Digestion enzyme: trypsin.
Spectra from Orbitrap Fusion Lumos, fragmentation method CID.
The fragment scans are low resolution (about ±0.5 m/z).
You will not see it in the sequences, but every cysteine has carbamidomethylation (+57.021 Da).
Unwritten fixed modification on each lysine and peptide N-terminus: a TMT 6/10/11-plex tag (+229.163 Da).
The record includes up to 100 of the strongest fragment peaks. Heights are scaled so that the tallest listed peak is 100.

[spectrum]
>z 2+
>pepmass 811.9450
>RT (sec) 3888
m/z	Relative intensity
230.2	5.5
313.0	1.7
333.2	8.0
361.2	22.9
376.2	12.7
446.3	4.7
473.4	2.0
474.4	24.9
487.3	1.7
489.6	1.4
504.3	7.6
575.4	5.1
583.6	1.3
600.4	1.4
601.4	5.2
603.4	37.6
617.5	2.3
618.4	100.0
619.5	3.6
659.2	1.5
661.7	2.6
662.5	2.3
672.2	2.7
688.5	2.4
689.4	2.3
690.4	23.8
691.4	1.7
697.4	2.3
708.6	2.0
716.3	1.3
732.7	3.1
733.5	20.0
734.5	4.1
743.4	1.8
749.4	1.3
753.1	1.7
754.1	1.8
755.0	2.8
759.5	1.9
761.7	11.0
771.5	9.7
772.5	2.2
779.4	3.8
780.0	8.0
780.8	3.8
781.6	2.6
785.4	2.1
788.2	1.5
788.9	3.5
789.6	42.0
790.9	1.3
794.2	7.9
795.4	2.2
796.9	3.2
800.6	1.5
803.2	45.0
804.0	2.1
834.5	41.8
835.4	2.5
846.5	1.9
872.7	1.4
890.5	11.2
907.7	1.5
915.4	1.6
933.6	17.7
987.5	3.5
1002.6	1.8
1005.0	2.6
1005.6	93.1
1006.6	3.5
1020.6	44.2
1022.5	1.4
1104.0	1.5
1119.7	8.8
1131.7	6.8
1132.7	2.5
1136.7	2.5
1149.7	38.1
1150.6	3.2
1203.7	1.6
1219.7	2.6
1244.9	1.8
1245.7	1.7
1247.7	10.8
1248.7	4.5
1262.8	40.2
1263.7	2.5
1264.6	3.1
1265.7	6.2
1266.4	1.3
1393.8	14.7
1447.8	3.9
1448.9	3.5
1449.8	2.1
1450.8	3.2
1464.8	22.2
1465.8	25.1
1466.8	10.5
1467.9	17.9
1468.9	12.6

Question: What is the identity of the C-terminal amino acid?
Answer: That is lysine (K).

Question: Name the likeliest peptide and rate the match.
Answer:
- MIESVTDNQK (0.99)

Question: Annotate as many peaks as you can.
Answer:
mz,ion
618.4,y3
1005.6,b7
803.2,precursor-H2O++
1020.6,y7
789.6,b5
834.5,y5
1262.8,y9
1149.7,y8
603.4,b3
474.4,b2
690.4,b4
361.2,b1
733.5,y4
933.6,y6
376.2,y1
890.5,b6
1247.7,b9
771.5,b5-H2O
1119.7,b8
333.2,a1
504.3,y2
1131.7,y8-H2O
601.4,y3-NH3
446.3,a2
1248.7,b9 isotope
734.5,y4 isotope
619.5,y3 isotope
987.5,b7-H2O
1006.6,b7 isotope
1150.6,y8 isotope
1219.7,a9
835.4,y5 isotope
1263.7,y9 isotope
662.5,a4
772.5,b5-H2O isotope
691.4,b4 isotope